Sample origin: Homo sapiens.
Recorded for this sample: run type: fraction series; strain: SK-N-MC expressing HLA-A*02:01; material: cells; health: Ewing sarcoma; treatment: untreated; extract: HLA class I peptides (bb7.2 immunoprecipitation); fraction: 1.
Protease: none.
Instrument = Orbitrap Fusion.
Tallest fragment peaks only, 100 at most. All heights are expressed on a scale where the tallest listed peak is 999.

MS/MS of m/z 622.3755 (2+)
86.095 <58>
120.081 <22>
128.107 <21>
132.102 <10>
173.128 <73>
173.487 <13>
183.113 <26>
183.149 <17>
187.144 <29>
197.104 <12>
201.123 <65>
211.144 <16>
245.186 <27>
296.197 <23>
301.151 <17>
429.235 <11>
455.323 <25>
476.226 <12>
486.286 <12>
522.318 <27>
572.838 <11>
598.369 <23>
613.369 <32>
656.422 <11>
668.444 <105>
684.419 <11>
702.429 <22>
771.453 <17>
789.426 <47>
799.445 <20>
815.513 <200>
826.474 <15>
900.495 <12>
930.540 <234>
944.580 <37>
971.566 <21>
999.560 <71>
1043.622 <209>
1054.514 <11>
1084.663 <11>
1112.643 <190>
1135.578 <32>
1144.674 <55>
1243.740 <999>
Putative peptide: VTLDFGRPILL
Confidence: 99%
PTMs: none
Calculated mass: 1242.7336 Da
Precursor mass error: +2.3 ppm
Cleavages seen: 8 of 10
Source protein: Dual E2 ubiquitin-conjugating enzyme/E3 ubiquitin-protein ligase BIRC6 (BIRC6, Q9NR09)
Location: 1791-1801
Species: Homo sapiens
Order not shown by the fragments: G6-R7, P8-I9
Annotation: y1 (132.10), y2 (245.19), y4 (455.32), y6 (668.44), y7 (815.51), y8 (930.54), y9 (1043.62), y9++ (522.32), y10 (1144.67), y10++ (572.84), b2 (201.12), b4 (429.24), b7 (789.43), b9 (999.56), b10 (1112.64), b2-H2O (183.11), b3-H2O (296.20), a2 (173.13), a9 (971.57), prec-H2O++ (613.37), prec (1243.74), PI-CO internal (183.15), PI internal (211.14), DFGR internal (476.23), immonium L/I (86.10), immonium F (120.08)